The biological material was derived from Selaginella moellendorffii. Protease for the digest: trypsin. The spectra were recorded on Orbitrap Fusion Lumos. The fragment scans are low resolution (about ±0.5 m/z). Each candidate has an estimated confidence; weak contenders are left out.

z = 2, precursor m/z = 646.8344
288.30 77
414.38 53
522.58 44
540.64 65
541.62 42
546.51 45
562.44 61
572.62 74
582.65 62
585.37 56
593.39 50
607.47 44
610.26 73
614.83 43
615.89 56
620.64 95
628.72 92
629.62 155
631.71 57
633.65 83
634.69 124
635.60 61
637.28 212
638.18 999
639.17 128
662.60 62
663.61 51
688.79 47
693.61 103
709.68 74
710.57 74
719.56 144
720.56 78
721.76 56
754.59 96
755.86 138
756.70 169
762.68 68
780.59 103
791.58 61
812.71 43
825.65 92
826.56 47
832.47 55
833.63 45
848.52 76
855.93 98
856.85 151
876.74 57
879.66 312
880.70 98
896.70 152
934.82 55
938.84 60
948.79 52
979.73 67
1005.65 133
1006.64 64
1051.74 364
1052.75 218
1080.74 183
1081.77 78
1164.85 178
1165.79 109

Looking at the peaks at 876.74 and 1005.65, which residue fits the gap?
Observed difference: 128.91. Matching residue: glutamate (E). Residue mass: 129.04.

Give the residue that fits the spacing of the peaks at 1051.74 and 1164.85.
The gap is 113.11, which matches leucine or isoleucine (L/I), residue mass 113.08.

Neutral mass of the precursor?
1291.654 Da, which is the difference m/z − 1.00728 multiplied by 2.

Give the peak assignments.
{"638.18": "precursor-18^2+", "1051.74": "y8", "879.66": "y6", "1052.75": "y8 isotope", "1164.85": "y9", "719.56": "a6", "1005.65": "b8", "1165.79": "y9 isotope", "693.61": "y5", "880.70": "y6 isotope", "288.30": "y2", "1006.64": "b8 isotope", "876.74": "b7", "414.38": "b4", "546.51": "y4"}

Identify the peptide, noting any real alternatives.
  KIGDWFEELR, probability 99%